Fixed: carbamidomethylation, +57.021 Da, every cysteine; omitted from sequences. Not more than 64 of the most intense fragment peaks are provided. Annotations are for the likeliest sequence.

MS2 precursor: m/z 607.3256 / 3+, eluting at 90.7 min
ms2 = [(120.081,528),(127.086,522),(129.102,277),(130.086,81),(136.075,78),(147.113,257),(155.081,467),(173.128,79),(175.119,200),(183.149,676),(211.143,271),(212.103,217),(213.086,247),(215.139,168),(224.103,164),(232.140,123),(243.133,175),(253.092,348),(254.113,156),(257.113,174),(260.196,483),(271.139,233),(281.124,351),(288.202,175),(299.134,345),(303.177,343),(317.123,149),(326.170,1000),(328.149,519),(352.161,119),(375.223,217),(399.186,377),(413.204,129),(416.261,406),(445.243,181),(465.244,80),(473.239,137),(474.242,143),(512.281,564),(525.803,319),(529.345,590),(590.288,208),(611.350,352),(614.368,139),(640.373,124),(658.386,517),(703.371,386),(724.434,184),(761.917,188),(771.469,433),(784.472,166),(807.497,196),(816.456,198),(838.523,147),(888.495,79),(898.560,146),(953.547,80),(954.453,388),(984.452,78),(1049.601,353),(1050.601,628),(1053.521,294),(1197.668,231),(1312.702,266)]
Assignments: 147.11 (y1); 260.20 (y2); 375.22 (y3); 512.28 (y4); 611.35 (y5); 724.43 (y6); 1049.60 (y9); 155.08 (b2); 212.10 (b3); 299.13 (b4); 129.10 (y1-18); 130.09 (y1-17); 281.12 (b4-18); 127.09 (a2); 271.14 (a4); 326.17 (internal-PLD); 352.16 (internal-VHD); 413.20 (internal-SPLD); 465.24 (internal-LVHD); 473.24 (internal-PLDF); 120.08 (Imm-F)
Possible peptides:
1. GPGSPLDFPDLLVHDLK	99%
Modified residues: none; Theoretical neutral mass: 1818.9516 Da; Precursor mass error: +1.9 ppm; Bonds covered: 10 of 16; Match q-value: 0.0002; Protein match: Palmitoyltransferase PFA3 (PFA3, P42836); Residues whose order the peaks leave open: G1-P2, P5-F8, P9-L11

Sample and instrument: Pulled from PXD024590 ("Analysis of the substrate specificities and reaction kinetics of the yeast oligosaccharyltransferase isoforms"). Sample from Saccharomyces cerevisiae. Immunopurified OST complexes (Ost4-1D4 tag) digested by FASP with trypsin; for site occupancy, peptides deglycosylated with EndoH; C18 ZipTip desalting; nanoLC C18 on Q Exactive, HCD data-dependent MS/MS (400–2000 m/z for occupancy, 800–2000 m/z for glycoprofiling). Conditions of this sample: strain: BY4742 derivative; material: purified oligosaccharyltransferase complex; genotype: OST3 complex only (ost6 deletion, OST3 overexpression, OST4-1D4 tag); extract: tryptic peptides, EndoH deglycosylated. Protease for the digest: trypsin. The measurements used Q Exactive as the mass spectrometer and HCD for fragmentation.